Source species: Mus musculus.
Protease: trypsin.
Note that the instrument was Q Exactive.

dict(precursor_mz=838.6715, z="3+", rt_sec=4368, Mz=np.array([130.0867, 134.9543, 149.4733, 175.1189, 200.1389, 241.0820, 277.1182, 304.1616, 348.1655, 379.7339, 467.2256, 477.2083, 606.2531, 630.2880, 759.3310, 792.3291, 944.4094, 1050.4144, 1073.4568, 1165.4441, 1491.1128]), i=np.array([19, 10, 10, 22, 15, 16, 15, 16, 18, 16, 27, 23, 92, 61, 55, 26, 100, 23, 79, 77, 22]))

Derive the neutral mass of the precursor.
Evaluating 3 × (m/z − 1.00728) gives 2512.993 Da.

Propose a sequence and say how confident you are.
1. (pyro)-QVHEEWEEDFEEGQEYYER 0.99

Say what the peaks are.
944.4094 = y7+; 606.2531 = b5+; 1073.4568 = y8+; 1165.4441 = b9+; 630.2880 = y4+; 759.3310 = y5+; 467.2256 = y3+; 792.3291 = b6+; 477.2083 = b4+; 1050.4144 = b8+; 175.1189 = y1+; 348.1655 = b3+; 304.1616 = y2+; 277.1182 = int. FE

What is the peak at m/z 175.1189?
The peak at m/z 175.1189 belongs to y1+, i.e. the last residue (R), charge 1+.